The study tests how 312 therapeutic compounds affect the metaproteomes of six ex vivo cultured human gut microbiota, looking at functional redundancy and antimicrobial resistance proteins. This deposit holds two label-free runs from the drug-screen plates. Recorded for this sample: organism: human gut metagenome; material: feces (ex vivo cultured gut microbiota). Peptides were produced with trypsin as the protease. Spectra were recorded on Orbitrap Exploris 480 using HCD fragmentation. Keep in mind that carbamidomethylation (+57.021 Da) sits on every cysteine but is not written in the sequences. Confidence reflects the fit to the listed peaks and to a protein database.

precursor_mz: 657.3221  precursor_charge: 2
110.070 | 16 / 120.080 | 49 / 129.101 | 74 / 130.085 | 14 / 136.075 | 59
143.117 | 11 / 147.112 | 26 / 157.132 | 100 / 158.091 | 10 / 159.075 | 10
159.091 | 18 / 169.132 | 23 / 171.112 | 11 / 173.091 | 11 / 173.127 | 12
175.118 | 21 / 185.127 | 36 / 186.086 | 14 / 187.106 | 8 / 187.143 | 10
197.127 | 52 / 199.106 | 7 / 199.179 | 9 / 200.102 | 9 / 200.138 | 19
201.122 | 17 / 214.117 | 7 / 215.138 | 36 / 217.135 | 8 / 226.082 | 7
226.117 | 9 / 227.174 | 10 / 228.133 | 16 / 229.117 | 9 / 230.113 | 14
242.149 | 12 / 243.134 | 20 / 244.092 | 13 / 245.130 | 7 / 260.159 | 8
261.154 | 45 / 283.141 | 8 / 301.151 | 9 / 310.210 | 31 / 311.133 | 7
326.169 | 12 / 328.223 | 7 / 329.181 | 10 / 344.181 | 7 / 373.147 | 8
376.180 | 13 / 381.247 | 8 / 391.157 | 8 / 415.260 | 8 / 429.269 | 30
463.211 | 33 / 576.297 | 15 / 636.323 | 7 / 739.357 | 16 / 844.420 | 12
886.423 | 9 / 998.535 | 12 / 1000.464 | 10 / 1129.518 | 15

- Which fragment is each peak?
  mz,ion
157.132,a2
129.101,y1-H2O
136.075,imm(Y)
120.080,imm(F)
261.154,y2
185.127,b2
463.211,y4
147.112,y1
739.357,y6
1129.518,y9
576.297,y5
130.085,y1-NH3
376.180,y3
1000.464,y8
886.423,y7
373.147,internal ENF-H2O
391.157,internal ENF

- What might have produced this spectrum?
  AIENFYISN[+0.9840]NK [95%]